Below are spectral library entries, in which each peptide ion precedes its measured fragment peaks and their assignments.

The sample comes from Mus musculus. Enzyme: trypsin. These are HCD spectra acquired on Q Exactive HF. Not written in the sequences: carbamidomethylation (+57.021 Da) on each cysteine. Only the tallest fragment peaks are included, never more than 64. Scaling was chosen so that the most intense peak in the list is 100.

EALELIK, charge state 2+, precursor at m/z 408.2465
147.113 : 100 <y1>
155.081 : 56
157.133 : 17 <internal AL-CO>
159.092 : 1
173.092 : 28 <a2>
183.076 : 24 <b2-H2O>
185.129 : 9 <internal AL>
197.129 : 2
197.165 : 2
199.180 : 10 <internal LI-CO>
201.087 : 11 <b2>
215.139 : 18 <internal LE-CO>
225.124 : 2 <internal LE-H2O>
227.175 : 7 <internal LI>
233.166 : 3
234.168 : 7
242.186 : 9 <y2-H2O>
243.108 : 1
243.134 : 68 <internal LE>
249.161 : 2
258.091 : 2
260.160 : 1
260.197 : 69 <y2>
261.163 : 1
262.164 : 3
268.166 : 14
294.181 : 3
295.185 : 7
296.160 : 26 <b3-H2O>
299.203 : 3 <y5-H2O²⁺>
308.207 : 14 <y5²⁺>
314.173 : 5 <b3>
320.196 : 1
337.104 : 2
338.204 : 2 <internal LEL-H2O>
343.728 : 1 <y6²⁺>
356.218 : 25 <internal LEL>
371.176 : 1
373.229 : 1
373.281 : 65 <y3>
390.226 : 1
391.190 : 2
397.206 : 4
425.203 : 19 <b4-H2O>
427.258 : 3 <internal ALEL>
441.309 : 2
469.304 : 3 <internal LELI>
484.223 : 2
484.313 : 42 <y4-H2O>
502.182 : 1
502.323 : 90 <y4>
503.415 : 1
517.278 : 5
538.289 : 1 <b5-H2O>
540.346 : 1
579.395 : 3
590.280 : 1
597.401 : 3 <y5-H2O>
615.277 : 2
615.407 : 53 <y5>
630.374 : 3
686.445 : 12 <y6>
Probability correct: 0.95

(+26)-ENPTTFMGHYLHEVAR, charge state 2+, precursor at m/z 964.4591
141.065 : 4
147.113 : 4
171.113 : 7 <internal VA>
175.119 : 15 <y1>
187.144 : 4
199.108 : 4 <internal PT>
242.113 : 30 <a2>
246.156 : 9 <y2>
252.098 : 5 <b2-H2O>
264.134 : 7
270.109 : 77 <b2>
282.146 : 12 <internal PTT-H2O>
283.145 : 4
300.156 : 5 <internal PTT>
345.224 : 15 <y3>
367.162 : 4 <b3>
389.179 : 6
429.213 : 4
446.261 : 9
447.222 : 6 <internal PTTF>
450.198 : 13 <b4-H2O>
468.205 : 9 <b4>
472.251 : 7
474.268 : 15 <y4>
488.250 : 4
533.235 : 23
534.229 : 8
536.251 : 8
551.245 : 28 <b5-H2O>
606.800 : 5 <y10²⁺>
611.326 : 22 <y5>
680.327 : 9
698.317 : 15 <b6-H2O>
724.412 : 21 <y6>
730.858 : 10 <y12²⁺>
772.360 : 7
781.384 : 4 <y13²⁺>
786.376 : 5
786.879 : 6
819.371 : 4
820.898 : 7 <y14-H2O²⁺>
821.403 : 11 <y14-NH3²⁺>
829.909 : 67 <y14²⁺>
886.930 : 4 <y15²⁺>
887.471 : 30 <y7>
900.435 : 4
901.474 : 100
946.452 : 5
946.941 : 6
947.459 : 13
955.454 : 7 <parent-H2O²⁺>
955.956 : 16 <parent-NH3²⁺>
1024.537 : 25 <y8>
1041.449 : 5 <b9>
1064.543 : 5
1081.554 : 63 <y9>
1212.596 : 49 <y10>
1359.666 : 43 <y11>
1361.648 : 10
1460.711 : 33 <y12>
1561.760 : 12 <y13>
1641.806 : 5
1658.818 : 31 <y14>
1660.781 : 12
Probability correct: 0.90

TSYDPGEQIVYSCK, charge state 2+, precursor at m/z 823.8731
143.081 : 5
147.113 : 6 <y1>
161.092 : 29 <a2>
171.077 : 5 <b2-H2O>
173.128 : 4
187.144 : 4
189.087 : 42 <b2>
197.128 : 7
199.108 : 7
209.092 : 6
215.139 : 4
223.108 : 6 <internal SY-CO>
227.102 : 5
251.102 : 8 <internal SY>
279.098 : 15 <internal YD>
284.124 : 12 <internal PGE>
294.181 : 9
307.143 : 13 <y2>
322.184 : 7
334.139 : 17 <b3-H2O>
366.130 : 15 <internal SYD>
394.175 : 27 <y3>
405.212 : 27
412.183 : 16 <internal PGEQ>
423.223 : 17
449.167 : 5 <b4-H2O>
467.177 : 18 <b4>
497.270 : 5
504.283 : 10 <internal QIVY>
522.296 : 5
525.267 : 15 <internal PGEQI>
546.281 : 7
554.742 : 4
557.239 : 39 <y4>
581.781 : 4 <y10-H2O²⁺>
582.273 : 4 <y10-NH3²⁺>
590.787 : 60 <y10²⁺>
624.336 : 14 <internal PGEQIV>
640.295 : 5
648.299 : 5 <y11²⁺>
654.807 : 8
656.307 : 30 <y5>
677.322 : 6
739.364 : 5
759.870 : 4
769.394 : 15 <y6>
787.403 : 9
805.378 : 10
815.386 : 13
880.425 : 6 <y7-NH3>
897.452 : 13 <y7>
934.417 : 8
1021.452 : 22
1026.491 : 7 <y8>
1083.514 : 22 <y9>
1090.473 : 5
1108.484 : 82
1163.556 : 4
1180.566 : 100 <y10>
1207.554 : 28
1295.591 : 17 <y11>
1308.599 : 39
1421.693 : 10
1458.663 : 5 <y12>
Probability correct: 0.99

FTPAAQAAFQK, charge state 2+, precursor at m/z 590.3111
141.066 : 6
141.102 : 23
147.113 : 12 <y1>
159.077 : 12
167.093 : 5
169.097 : 27
175.119 : 16
176.107 : 36
186.091 : 5
187.071 : 25
187.144 : 18
215.139 : 11
221.128 : 39 <a2>
233.165 : 19
240.134 : 14 <internal PAA>
249.124 : 15 <b2>
257.161 : 7 <y2-H2O>
258.144 : 8 <y2-NH3>
275.172 : 4 <y2>
286.147 : 5
303.178 : 8
314.127 : 6
334.140 : 31
342.123 : 7
358.125 : 4
367.108 : 7
368.108 : 11
368.192 : 9 <internal PAAQ>
369.155 : 6
385.117 : 9
386.119 : 14
422.248 : 8
431.235 : 12
439.231 : 7 <internal PAAQA>
453.187 : 5
466.253 : 57 <y9²⁺>
474.266 : 5
477.190 : 6
493.279 : 9 <y4>
498.245 : 11
508.226 : 4
510.266 : 11 <internal PAAQAA>
526.239 : 9
530.305 : 12
562.246 : 25
564.313 : 15 <y5>
572.222 : 4
611.324 : 6
631.351 : 31
644.305 : 5
657.337 : 7
675.349 : 6 <y6-NH3>
688.370 : 4
692.374 : 11 <y6>
696.387 : 4
724.405 : 4
732.399 : 100
763.410 : 37 <y7>
834.447 : 29 <y8>
845.484 : 27
887.474 : 7
931.500 : 37 <y9>
965.475 : 6
992.550 : 10
Probability correct: 0.99